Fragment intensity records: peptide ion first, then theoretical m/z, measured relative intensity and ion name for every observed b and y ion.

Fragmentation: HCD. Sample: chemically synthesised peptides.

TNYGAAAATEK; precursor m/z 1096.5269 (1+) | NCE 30
147.113|0.13[y1] 216.098|0.28[b2] 377.203|0.40[y3]
448.240|0.73[y4] 507.220|0.24[b5] 519.277|1.00[y5]
578.257|0.41[b6] 590.314|0.63[y6] 649.294|0.37[b7]
718.373|0.61[y8] 720.331|0.21[b8] 881.436|0.32[y9]

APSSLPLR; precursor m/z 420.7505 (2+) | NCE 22
169.097|0.16[b2] 175.119|0.01[y1] 256.129|0.04[b3]
336.706|0.02[y6^2] 343.161|0.02[b4] 385.232|1.00[y7^2]
456.245|0.03[b5] 498.340|0.05[y4] 585.372|0.10[y5]
672.404|0.34[y6] 769.457|0.03[y7]

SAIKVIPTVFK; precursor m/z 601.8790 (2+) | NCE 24
147.113|0.24[y1] 159.076|0.07[b2] 272.160|0.15[b3]
294.181|0.39[y2] 400.255|0.09[b4] 466.302|0.52[y8^2]
499.324|0.38[b5] 522.844|0.62[y9^2] 558.363|0.10[y10^2]
591.350|0.48[y5] 612.408|0.33[b6] 704.434|0.62[y6]
803.503|1.00[y7] 810.508|0.08[b8] 909.577|0.44[b9]
931.598|0.59[y8] 1056.645|0.22[b10]

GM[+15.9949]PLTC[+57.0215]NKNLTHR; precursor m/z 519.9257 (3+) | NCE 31
175.119|0.05[y1] 205.064|0.13[b2] 207.116|0.01[y3^2]
413.226|0.05[y3] 521.764|0.03[y8^2] 526.310|0.03[y4]
572.288|0.22[y9^2] 628.830|0.07[y10^2] 640.353|0.06[y5]
677.356|1.00[y11^2] 768.448|0.02[y6] 882.490|0.02[y7]
1042.521|0.03[y8] 1143.569|0.04[y9]

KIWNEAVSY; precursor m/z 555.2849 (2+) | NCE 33
182.081|1.00[y1] 242.186|0.03[b2] 269.113|0.99[y2]
336.179|0.06[b5^2] 368.182|0.01[y3] 371.698|0.02[b6^2]
428.266|0.05[b3] 464.748|0.02[b8^2] 542.309|0.04[b4]
671.351|0.14[b5] 742.388|0.25[b6] 841.457|0.20[b7]
928.489|0.05[b8]

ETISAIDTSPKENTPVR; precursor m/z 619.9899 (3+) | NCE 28
175.119|0.02[y1] 231.098|0.07[b2] 371.240|0.02[y3]
470.764|0.10[y8^2] 514.280|0.05[y9^2] 564.804|0.15[y10^2]
586.331|0.02[y5] 622.318|0.38[y11^2] 678.859|0.50[y12^2]
714.378|0.40[y13^2] 715.373|0.03[y6] 757.894|1.00[y14^2]
814.436|0.30[y15^2] 843.468|0.01[y7] 864.960|0.03[y16^2]
940.521|0.13[y8] 1027.553|0.05[y9] 1128.601|0.03[y10]
1243.628|0.04[y11]